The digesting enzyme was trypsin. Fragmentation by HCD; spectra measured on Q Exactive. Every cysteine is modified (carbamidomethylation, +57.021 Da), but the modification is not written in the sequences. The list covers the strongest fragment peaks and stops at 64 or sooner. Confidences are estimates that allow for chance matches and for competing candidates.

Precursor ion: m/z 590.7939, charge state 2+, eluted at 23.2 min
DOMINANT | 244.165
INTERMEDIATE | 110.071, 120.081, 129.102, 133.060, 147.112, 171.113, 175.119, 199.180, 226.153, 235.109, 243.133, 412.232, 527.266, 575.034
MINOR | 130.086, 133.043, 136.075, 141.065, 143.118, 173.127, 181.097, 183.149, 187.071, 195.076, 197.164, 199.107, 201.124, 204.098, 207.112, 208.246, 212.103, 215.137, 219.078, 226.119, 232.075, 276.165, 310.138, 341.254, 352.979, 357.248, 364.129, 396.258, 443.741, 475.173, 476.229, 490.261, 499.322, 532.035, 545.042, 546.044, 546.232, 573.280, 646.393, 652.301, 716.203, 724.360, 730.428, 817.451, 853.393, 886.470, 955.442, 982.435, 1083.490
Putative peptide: KVLGTFGNCAN (confidence 0.90)
PTMs: only the fixed ones
Calculated mass: 1179.5706 Da
Share of listed intensity explained: 15%
Bond coverage: 6 of 10
Precursor neutral mass: 1179.573 Da
Specificity: one end was not made by the enzyme
Peak identities: 133.060 (y1), 204.098 (y2), 364.129 (y3), 341.254 (b3), 499.322 (b5), 646.393 (b6), 817.451 (b8), 187.071 (y2-NH3), 120.081 (F immonium), 133.043 (C(cam) immonium)